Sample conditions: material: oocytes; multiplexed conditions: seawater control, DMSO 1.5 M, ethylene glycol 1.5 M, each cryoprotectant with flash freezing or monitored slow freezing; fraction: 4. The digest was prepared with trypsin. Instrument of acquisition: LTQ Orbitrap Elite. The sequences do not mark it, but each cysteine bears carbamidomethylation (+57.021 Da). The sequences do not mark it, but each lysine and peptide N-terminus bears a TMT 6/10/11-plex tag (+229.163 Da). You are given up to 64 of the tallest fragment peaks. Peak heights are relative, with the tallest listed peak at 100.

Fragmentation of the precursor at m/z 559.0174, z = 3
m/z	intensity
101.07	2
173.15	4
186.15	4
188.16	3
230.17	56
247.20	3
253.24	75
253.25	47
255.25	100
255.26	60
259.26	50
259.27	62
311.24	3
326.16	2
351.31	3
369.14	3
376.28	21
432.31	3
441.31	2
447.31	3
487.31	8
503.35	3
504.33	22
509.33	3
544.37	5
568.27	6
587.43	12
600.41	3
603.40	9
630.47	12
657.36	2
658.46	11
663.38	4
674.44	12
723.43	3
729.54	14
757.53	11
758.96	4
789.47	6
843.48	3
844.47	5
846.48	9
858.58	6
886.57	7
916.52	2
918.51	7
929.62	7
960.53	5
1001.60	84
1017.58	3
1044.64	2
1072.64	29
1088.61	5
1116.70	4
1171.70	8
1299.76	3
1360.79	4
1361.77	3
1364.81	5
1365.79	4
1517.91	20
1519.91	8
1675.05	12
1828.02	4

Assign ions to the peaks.
376.28 (y1+); 504.33 (y2+); 603.40 (y3+); 674.44 (y4+); 789.47 (y5+); 918.51 (y6+); 1017.58 (y7+); 1088.61 (y8+); 587.43 (b1+); 658.46 (b2+); 757.53 (b3+); 886.57 (b4+); 1001.60 (b5+); 1072.64 (b6+); 1171.70 (b7+); 1299.76 (b8+); 487.31 (y2-NH3+); 630.47 (a2+); 729.54 (a3+); 858.58 (a4+); 101.07 (immonium Q); 230.17 (whole tag)

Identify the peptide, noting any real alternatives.
KAVEDAVQK (0.99)

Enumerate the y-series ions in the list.
y1, y2, y3, y4, y5, y6, y7 and y8.